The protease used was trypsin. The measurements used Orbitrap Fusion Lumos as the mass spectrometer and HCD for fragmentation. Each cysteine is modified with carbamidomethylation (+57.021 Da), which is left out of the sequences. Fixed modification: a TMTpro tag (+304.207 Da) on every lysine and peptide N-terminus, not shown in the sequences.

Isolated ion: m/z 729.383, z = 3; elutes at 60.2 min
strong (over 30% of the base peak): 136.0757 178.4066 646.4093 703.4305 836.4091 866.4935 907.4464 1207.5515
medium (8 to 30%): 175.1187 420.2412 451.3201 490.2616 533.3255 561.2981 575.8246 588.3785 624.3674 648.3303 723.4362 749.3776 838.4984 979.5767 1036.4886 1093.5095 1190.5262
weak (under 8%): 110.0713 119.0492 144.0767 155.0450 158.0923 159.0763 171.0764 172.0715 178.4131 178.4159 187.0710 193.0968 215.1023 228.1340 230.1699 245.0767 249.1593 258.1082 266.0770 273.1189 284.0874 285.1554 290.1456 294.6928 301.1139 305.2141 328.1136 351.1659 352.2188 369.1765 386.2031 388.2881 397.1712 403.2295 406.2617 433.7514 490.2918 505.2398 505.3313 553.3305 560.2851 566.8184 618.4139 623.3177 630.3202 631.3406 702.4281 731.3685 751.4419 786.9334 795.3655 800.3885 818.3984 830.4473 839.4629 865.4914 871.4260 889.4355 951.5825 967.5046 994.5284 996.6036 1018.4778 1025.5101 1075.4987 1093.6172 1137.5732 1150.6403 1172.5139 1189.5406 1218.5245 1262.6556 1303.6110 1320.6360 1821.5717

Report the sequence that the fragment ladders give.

The precursor appears at m/z 729.383 with charge 3+; its neutral mass is 2185.127 Da.

Reading from the C-terminal end, the y series starts at water plus a proton (19.018):
y1 175.1187: +156.1009 = R
y2 290.1456: +115.0269 = D
y3 403.2295: +113.0839 = L/I
y4 490.2616: +87.0321 = S
y5 561.2981: +71.0365 = A
y6 648.3303: +87.0322 = S
y7 749.3776: +101.0473 = T
y8 836.4091: +87.0315 = S
y9 907.4464: +71.0373 = A
y10 1036.4886: +129.0422 = E
y11 1093.5095: +57.0209 = G
y12 1207.5515: +114.0420 = N
y13 1320.6360: +113.0845 = L/I
Delta (MH+ - last y): 865.50 = residues not identified by this step

b ladder (N-terminus first), start = proton (1.007):
b1 420.2412: +419.2339 = D with the terminal +304.21
b2 533.3255: +113.0843 = L/I
b3 646.4093: +113.0838 = L/I
b4 703.4305: +57.0212 = G
b5 866.4935: +163.0630 = Y
b6 979.5767: +113.0832 = L/I
b7 1093.6172: +114.0405 = N
b8 1150.6403: +57.0231 = G

Spectrum assigned to DLLGYLNGEASTSASIDR (calc. 2185.119 Da). The steps do not tell L from I, so the letters chosen there are not shown by the ladders.

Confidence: 0.99
Annotated peaks:
703.4305  b4
866.4935  b5
136.0757  immonium Y
907.4464  y9
836.4091  y8
1207.5515  y12
646.4093  b3
749.3776  y7
533.3255  b2
1093.5095  y11
648.3303  y6
175.1187  y1
838.4984  a5
979.5767  b6
420.2412  b1
561.2981  y5
490.2616  y4
1036.4886  y10
1190.5262  y12-NH3
301.1139  int. NGE
172.0715  int. NG
889.4355  y9-H2O
1093.6172  b7
1189.5406  y12-H2O
290.1456  y2
285.1554  int. LNG
273.1189  y2-NH3
618.4139  a3
403.2295  y3
818.3984  y8-H2O
228.1340  int. LN
505.3313  a2
305.2141  cleaved tag
159.0763  int. AS
1320.6360  y13
1075.4987  y11-H2O
258.1082  int. GEA
1303.6110  y13-NH3
1018.4778  y10-H2O
731.3685  y7-H2O
951.5825  a6
187.0710  int. GE
1262.6556  b9-NH3
630.3202  y6-H2O
144.0767  int. NG-CO
386.2031  y3-NH3
158.0923  y1-NH3
1150.6403  b8